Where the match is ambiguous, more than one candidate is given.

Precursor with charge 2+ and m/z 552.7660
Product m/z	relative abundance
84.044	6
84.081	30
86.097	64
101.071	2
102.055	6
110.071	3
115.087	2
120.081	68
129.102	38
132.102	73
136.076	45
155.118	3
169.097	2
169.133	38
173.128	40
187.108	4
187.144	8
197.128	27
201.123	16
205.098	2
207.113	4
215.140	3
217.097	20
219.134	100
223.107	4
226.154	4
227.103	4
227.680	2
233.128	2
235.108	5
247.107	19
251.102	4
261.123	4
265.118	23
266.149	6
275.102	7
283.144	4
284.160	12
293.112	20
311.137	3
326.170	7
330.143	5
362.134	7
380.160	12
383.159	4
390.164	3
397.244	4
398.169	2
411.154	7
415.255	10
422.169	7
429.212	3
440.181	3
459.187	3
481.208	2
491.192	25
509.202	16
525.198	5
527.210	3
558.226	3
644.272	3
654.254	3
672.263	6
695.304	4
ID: EYFSYPVSL
Confidence: firm, 99%
Competing matches: none close
Modifications: none
Backbone bonds with an ion: 6 of 8
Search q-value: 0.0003
From protein: Epithelial sodium channel subunit alpha (SCNN1A, P37088)
Position in protein: 108-116
Neutral mass: 1103.517 Da
Order not shown by the fragments: E1-Y2, P6-V7
Annotated peaks: [(84.04, "imm. E-H2O"), (86.10, "imm. L/I"), (102.06, "a1"), (120.08, "imm. F"), (132.10, "y1"), (136.08, "imm. Y"), (169.10, "VS-H2O internal"), (169.13, "PV-CO internal"), (187.11, "VS internal"), (197.13, "PV internal"), (201.12, "y2-H2O"), (207.11, "FS-CO internal"), (217.10, "FS-H2O internal"), (219.13, "y2"), (223.11, "SY-CO internal"), (233.13, "YP-CO internal"), (235.11, "FS internal"), (251.10, "SY internal"), (261.12, "YP internal"), (265.12, "a2"), (266.15, "PVS-H2O internal"), (275.10, "b2-H2O"), (283.14, "YF-CO internal"), (284.16, "PVS internal"), (293.11, "b2"), (311.14, "YF internal"), (380.16, "YFS-H2O internal"), (397.24, "y4-H2O"), (398.17, "YFS internal"), (415.26, "y4"), (422.17, "b3-H2O"), (440.18, "b3"), (509.20, "b4-H2O"), (527.21, "b4"), (672.26, "b5-H2O")]

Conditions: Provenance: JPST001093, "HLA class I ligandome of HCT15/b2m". Species: Homo sapiens. Prep note: protease digestion skipped. The peptides were measured on Q Exactive.